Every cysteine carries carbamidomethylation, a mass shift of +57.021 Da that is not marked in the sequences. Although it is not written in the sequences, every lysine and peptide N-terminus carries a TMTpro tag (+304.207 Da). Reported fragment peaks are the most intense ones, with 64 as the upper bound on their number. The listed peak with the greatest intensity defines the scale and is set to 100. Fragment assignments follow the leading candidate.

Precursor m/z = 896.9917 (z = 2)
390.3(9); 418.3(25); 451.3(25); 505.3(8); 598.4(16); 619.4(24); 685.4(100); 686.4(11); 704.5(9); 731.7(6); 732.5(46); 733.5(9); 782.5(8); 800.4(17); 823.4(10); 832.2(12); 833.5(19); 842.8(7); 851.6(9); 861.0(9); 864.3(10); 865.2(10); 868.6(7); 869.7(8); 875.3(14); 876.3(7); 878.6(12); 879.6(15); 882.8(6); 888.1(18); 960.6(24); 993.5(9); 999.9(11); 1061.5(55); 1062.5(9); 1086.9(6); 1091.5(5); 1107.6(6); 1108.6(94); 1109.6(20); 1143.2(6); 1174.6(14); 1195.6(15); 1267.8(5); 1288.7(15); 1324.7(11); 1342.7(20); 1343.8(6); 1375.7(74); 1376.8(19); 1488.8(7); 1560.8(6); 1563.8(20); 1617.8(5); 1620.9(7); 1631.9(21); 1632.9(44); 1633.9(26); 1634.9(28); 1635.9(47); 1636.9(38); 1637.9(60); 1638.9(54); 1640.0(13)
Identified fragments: 685.4: y_3+; 1108.6: b_7+; 1375.7: y_9+; 1061.5: y_6+; 732.5: b_4+; 451.3: y_1+; 418.3: b_1+; 619.4: b_3+; 960.6: y_5+; 1109.6: b_7+ 13C; 1342.7: b_9+; 1376.8: y_9+ 13C; 833.5: b_5+; 888.1: precursor-H2O++; 800.4: y_4+; 598.4: y_2+; 1195.6: b_8+; 1288.7: y_8+; 1174.6: y_7+; 1324.7: b_9-H2O+; 686.4: y_3+ 13C; 390.3: a_1+; 993.5: b_6+; 1062.5: y_6+ 13C; 704.5: a_4+; 733.5: b_4+ 13C; 782.5: y_4-H2O+; 505.3: b_2+; 1343.8: b_9+ 13C; 1091.5: b_7-NH3+
Leading candidate: ISNITCDSFK (99%)
Chemical formula: C66[13C]14H131N15[15N]4O24S
Intensity explained: 57%
Bonds covered: 9 of 9
Protein's organism: Homo sapiens
Neutral mass: 1791.969 Da
Order not fixed by the main ion series: none

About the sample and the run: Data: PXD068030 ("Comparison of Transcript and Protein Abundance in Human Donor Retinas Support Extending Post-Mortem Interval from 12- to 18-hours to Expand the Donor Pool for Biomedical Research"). Taxon: Homo sapiens. Sample details: material: retina (macular punch inferior to fovea); mixed in multiplex: post-mortem interval 12 h and 18 h, 7 donors; fraction: high pH fraction 31% acetonitrile. Protease for the digest: trypsin. Spectra were acquired by CID fragmentation; the instrument was Orbitrap Eclipse. Expect fragment mass errors of up to 0.5 m/z.